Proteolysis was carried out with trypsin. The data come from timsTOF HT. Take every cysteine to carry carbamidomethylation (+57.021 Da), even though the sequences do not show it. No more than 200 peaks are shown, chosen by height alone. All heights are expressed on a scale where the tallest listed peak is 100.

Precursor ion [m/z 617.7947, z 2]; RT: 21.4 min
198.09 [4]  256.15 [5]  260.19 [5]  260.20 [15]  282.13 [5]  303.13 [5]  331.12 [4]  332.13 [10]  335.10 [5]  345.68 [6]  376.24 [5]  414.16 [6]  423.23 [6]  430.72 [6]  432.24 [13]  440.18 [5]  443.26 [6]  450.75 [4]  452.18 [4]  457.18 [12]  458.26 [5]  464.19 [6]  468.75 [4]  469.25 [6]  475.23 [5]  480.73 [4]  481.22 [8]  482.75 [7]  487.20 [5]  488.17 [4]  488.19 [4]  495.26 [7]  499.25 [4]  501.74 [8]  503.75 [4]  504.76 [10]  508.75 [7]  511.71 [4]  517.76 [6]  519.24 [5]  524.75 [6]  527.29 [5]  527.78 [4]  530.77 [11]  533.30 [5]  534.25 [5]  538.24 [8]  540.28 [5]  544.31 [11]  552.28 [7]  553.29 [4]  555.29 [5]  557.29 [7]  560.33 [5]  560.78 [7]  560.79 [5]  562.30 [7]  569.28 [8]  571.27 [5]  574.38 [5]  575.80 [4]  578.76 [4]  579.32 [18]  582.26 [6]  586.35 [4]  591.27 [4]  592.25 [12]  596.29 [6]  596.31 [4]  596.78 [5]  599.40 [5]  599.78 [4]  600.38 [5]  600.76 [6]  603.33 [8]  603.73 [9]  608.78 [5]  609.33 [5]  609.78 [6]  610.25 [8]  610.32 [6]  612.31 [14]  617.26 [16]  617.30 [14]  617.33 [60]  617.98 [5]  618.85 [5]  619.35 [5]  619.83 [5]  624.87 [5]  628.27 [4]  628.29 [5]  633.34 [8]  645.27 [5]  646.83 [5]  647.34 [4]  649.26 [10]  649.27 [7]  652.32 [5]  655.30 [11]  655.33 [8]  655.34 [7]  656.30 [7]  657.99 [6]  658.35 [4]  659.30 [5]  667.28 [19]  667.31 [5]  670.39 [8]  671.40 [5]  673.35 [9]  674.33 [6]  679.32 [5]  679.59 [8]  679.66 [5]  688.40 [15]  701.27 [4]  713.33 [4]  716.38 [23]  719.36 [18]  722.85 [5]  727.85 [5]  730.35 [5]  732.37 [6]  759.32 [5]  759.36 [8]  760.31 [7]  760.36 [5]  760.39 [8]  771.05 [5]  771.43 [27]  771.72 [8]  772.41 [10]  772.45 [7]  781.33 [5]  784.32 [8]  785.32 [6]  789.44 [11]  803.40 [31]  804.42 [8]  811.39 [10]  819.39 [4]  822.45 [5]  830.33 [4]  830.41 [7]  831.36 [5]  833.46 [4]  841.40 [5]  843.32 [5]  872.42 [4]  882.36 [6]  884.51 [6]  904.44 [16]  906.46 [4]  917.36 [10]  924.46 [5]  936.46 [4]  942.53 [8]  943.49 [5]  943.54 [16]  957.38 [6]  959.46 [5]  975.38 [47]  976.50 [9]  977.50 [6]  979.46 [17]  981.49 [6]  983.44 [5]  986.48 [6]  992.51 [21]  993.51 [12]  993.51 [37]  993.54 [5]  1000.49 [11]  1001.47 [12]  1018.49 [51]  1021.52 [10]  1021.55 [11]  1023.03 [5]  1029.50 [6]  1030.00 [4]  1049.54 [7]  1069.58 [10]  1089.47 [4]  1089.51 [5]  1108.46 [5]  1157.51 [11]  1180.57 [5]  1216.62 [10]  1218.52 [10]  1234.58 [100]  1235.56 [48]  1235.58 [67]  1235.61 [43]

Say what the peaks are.
260.20 y2 | 303.13 a3 | 331.12 b3 | 414.16 b4-H2O | 432.24 y4 | 488.19 b9 2+ | 579.32 y5 | 608.78 precursor-H2O 2+ | 716.38 y6 | 803.40 y7 | 843.32 b8-NH3 | 904.44 y8 | 957.38 b9-H2O | 975.38 b9 | 1000.49 y9-H2O | 1001.47 y9-NH3 | 1018.49 y9

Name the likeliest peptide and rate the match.
SENTSHFGDIK (99%)

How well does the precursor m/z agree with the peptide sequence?
Error +9.9 ppm vs. calculated m/z 617.7886.

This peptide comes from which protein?
YceI family protein (D1632_15250, A0A3M7L848), residues 63 to 73; it is shared, with other genes numbering 1.

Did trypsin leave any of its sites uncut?
Missed cleavages: none.

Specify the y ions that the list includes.
y2, y4, y5, y6, y7, y8 and y9.